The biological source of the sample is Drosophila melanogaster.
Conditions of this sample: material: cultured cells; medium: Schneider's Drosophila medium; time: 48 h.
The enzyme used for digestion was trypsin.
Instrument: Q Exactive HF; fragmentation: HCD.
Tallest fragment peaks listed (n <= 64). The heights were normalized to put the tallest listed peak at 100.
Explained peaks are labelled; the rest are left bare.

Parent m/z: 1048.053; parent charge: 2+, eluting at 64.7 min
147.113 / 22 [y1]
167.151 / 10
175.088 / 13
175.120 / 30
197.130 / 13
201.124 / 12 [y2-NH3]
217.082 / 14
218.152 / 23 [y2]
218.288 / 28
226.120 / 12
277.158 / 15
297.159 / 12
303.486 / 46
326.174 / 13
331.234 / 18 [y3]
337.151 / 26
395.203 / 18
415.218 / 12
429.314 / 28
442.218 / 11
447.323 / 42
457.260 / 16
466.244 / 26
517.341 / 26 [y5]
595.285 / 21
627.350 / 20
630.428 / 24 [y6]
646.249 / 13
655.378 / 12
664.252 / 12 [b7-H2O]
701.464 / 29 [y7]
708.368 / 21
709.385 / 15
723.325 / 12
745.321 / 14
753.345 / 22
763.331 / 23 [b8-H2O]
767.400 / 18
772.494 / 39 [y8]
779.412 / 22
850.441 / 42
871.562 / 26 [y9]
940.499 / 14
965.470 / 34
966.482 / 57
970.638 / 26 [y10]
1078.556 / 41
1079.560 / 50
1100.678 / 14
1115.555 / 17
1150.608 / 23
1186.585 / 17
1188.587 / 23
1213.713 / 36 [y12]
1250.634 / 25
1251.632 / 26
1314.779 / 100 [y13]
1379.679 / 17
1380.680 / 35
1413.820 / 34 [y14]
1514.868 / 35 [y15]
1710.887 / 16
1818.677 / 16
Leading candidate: GSGYSETVTNEVVAALSVLAK
Assignment confidence: very strong, 99%
Modified residues: none | Formula: C91H151N23O33 | Calculated monoisotopic mass: 2094.0845 Da | Bonds covered: 13 of 20 | Residues whose order the peaks leave open: G1-E6, N10-E11, S17-V18